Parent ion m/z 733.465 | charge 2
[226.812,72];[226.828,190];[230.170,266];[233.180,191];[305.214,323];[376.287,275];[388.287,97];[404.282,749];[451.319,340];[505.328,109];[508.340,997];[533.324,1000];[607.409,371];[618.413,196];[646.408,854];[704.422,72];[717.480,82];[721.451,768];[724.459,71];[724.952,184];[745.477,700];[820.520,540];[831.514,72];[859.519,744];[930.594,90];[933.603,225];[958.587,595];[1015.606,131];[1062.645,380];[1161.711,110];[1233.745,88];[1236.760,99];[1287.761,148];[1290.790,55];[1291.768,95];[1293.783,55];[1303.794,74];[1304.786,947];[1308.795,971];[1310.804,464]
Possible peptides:
1. [TMTpro]-VEIVNVGK[TMTpro] - moderate
2. [TMTpro]-VELVNVGK[TMTpro] - very weak
Matched peaks (top candidate):
b2+ 533.32
y2+ 508.34
b3+ 646.41
y4+ 721.45
b1+ 404.28
b5+ 859.52
b4+ 745.48
b6+ 958.59
y5+ 820.52
y7+ 1062.65
y3+ 607.41
y1+ 451.32
cleaved tag 305.21
a1+ 376.29
y6+ 933.60
a3+ 618.41
precursor-NH3++ 724.95
b7+ 1015.61
a2+ 505.33
a6+ 930.59
a4+ 717.48
y4-NH3+ 704.42
precursor-H2O++ 724.46

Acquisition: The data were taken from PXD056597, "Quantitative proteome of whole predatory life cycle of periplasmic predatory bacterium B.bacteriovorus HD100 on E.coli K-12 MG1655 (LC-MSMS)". Source species: Bdellovibrio bacteriovorus HD100. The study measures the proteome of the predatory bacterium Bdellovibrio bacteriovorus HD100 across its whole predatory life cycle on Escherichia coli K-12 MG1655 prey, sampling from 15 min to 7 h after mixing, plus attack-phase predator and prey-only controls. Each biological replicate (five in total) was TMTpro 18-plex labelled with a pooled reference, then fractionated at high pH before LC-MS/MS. The sample: strain: HD100 and K-12 MG1655; material: cell pellet; genotype: wild type; medium: Ca/HEPES buffer. For digestion, trypsin was used. The peptides were measured on Orbitrap Fusion Lumos.